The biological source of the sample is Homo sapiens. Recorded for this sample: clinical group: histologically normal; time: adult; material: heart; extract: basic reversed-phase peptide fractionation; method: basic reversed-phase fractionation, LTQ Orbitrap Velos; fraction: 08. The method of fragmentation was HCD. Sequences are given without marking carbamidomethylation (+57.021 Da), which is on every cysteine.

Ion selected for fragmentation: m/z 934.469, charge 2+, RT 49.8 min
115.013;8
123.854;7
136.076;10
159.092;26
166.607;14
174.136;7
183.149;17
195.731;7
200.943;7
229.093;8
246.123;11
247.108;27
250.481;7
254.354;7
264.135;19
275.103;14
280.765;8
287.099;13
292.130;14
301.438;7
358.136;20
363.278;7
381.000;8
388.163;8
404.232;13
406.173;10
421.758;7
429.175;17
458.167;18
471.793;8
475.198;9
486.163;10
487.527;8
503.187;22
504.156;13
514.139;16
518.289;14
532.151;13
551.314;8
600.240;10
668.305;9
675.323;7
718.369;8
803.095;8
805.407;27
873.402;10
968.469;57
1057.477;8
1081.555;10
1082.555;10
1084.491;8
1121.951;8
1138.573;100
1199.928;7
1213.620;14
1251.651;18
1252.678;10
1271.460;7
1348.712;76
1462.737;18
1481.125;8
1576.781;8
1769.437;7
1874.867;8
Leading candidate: QYNNPIGLYSAETLRE - confident
PTMs: none | Matched intensity: 49% | Cleavages seen: 10 of 15 | Organism: Homo sapiens | Order not shown by the fragments: Q1-Y2, A11-E12, T13-E16
Peak assignments:
- 1138.57: y10
- 1348.71: y12
- 968.47: y8
- 805.41: y7
- 503.19: b4-NH3
- 264.14: a2
- 1251.65: y11
- 1462.74: y13
- 275.10: b2-NH3
- 518.29: y4
- 292.13: b2
- 406.17: b3
- 136.08: imm. Y
- 600.24: b5-NH3
- 1082.56: y9 isotope
- 1081.56: y9
- 718.37: y6
- 388.16: b3-H2O
- 1576.78: y14
- 229.09: NN internal